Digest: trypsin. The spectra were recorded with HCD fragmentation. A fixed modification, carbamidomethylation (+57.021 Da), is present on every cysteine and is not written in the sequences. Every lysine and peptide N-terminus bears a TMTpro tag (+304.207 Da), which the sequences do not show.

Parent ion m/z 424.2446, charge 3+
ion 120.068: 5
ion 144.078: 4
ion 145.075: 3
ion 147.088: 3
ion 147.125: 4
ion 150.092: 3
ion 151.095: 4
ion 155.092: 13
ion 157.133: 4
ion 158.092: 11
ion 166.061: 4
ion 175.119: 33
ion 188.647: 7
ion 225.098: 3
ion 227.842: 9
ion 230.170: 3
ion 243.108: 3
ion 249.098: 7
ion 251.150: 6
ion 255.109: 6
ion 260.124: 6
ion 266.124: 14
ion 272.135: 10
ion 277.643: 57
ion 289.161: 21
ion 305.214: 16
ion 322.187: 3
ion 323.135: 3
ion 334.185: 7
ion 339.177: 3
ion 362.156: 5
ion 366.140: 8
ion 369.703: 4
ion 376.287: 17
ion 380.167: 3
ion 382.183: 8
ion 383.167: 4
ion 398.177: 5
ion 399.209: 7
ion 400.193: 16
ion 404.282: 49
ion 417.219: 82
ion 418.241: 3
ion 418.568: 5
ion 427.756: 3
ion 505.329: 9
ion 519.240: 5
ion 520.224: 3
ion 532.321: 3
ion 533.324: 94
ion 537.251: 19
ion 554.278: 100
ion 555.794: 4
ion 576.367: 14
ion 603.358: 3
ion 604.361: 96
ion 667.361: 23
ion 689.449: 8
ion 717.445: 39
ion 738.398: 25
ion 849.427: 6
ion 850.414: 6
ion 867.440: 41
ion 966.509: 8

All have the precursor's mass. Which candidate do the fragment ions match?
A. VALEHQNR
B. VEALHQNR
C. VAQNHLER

Best fit: B
Matched b and y fragment ions: 9 for A, 15 for B and 3 for C.

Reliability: high
Assigned peaks:
y1-NH3: 158.092
y1: 175.119
int(QN): 243.108
int(LH): 251.150
int(HQ): 266.124
y2-NH3: 272.135
y4²⁺: 277.643
y2: 289.161
intact tag: 305.214
int(ALH): 322.187
y5²⁺: 334.185
y6²⁺: 369.703
a1: 376.287
int(HQN): 380.167
y3-H2O: 399.209
y3-NH3: 400.193
b1: 404.282
y3: 417.219
precursor-H2O³⁺: 418.241
precursor-NH3³⁺: 418.568
b5²⁺: 427.756
a2: 505.329
b2: 533.324
y4-NH3: 537.251
y4: 554.278
a3: 576.367
b3: 604.361
y5: 667.361
a4: 689.449
b4: 717.445
y6: 738.398
y7-H2O: 849.427
y7-NH3: 850.414
y7: 867.440